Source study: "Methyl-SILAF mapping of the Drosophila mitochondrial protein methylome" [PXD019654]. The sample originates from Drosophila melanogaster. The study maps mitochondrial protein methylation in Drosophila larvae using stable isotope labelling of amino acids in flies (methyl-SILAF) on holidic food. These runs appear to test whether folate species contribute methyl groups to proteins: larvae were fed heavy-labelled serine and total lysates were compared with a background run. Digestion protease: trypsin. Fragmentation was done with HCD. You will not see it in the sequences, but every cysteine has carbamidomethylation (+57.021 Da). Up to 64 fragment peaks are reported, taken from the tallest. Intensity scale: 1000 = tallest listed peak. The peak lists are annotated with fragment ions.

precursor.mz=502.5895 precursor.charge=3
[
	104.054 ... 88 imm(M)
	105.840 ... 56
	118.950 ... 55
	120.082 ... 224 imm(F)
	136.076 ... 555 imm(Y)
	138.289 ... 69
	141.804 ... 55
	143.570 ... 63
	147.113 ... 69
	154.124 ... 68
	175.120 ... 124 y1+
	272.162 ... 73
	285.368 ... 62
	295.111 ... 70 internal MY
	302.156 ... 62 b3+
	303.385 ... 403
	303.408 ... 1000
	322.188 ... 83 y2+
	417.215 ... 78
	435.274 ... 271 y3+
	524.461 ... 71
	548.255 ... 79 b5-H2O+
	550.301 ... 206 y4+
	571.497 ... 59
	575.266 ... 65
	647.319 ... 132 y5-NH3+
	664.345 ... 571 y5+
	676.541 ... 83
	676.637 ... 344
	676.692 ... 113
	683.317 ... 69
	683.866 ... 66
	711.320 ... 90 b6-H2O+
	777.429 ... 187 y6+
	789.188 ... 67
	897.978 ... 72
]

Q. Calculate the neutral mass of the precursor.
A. Neutral mass: 1504.747 Da; formula: (m/z − 1.00728) × 3.

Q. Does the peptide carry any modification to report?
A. No, nothing to report.

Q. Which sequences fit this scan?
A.
#1 LGMYTYLNDLFR (confident)

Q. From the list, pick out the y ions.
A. y1, y2, y3, y4, y5 and y6.